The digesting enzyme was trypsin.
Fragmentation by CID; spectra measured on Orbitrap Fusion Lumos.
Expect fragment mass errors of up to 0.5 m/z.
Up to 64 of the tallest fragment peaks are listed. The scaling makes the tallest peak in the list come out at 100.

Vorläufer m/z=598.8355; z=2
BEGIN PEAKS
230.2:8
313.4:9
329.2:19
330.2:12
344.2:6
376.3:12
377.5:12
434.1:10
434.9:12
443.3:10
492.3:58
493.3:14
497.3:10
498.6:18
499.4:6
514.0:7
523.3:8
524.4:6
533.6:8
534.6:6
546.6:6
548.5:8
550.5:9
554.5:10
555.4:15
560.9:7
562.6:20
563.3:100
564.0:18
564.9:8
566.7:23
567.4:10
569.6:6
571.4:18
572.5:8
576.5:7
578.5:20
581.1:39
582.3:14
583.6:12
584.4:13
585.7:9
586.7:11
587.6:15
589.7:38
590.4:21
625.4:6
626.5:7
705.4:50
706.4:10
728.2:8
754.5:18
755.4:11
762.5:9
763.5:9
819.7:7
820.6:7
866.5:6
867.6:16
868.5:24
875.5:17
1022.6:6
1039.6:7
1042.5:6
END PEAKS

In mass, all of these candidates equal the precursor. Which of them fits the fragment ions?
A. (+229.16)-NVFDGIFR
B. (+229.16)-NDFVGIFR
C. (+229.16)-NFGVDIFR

Answer: A, (+229.16)-NVFDGIFR. The number of matched b and y ions is 11 for A, 7 for B and 8 for C.

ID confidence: near certain
Peak assignments: {"y4": 492.3, "y6": 754.5, "b1": 344.2, "b2": 443.3, "b4": 705.4, "b5": 762.5, "b6": 875.5, "b7": 1022.6, "precursor-H2O 2+": 589.7, "y4 iso1": 493.3, "b4 iso1": 706.4, "y6 iso1": 755.4}